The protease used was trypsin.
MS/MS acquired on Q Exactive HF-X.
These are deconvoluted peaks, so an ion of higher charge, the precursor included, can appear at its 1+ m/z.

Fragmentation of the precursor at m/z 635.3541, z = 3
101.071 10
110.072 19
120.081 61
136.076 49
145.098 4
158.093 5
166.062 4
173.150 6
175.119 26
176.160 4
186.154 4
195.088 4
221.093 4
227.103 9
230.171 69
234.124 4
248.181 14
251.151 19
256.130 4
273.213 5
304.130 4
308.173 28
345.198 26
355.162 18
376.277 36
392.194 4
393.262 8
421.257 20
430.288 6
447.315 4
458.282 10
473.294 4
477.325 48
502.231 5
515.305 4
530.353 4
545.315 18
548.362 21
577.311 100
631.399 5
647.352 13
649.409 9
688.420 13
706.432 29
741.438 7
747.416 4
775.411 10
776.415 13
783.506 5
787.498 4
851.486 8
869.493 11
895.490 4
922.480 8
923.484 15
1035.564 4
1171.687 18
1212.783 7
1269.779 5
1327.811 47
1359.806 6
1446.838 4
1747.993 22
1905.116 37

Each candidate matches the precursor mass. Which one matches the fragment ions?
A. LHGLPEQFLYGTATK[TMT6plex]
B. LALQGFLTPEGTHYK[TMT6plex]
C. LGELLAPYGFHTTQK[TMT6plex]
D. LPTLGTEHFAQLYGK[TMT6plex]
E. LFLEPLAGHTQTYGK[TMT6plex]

Chosen: A (LHGLPEQFLYGTATK[TMT6plex]).

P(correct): 0.99
Fragment ions: immonium Q (101.071), immonium H (110.072), immonium F (120.081), immonium Y (136.076), internal HG (195.088), internal YG (221.093), internal PE (227.103), whole tag (230.171), b2+ (251.151), b3+ (308.173), internal PEQ (355.162), y1+ (376.277), a4+ (393.262), b4+ (421.257), y2+ (477.325), internal PEQF (502.231), y3-H2O+ (530.353), y3+ (548.362), y4-H2O+ (631.399), b6+ (647.352), y4+ (649.409), y5-H2O+ (688.420), y5+ (706.432), a7+ (747.416), b7+ (775.411), y6-H2O+ (851.486), y6+ (869.493), b8+ (922.480), b9+ (1035.564)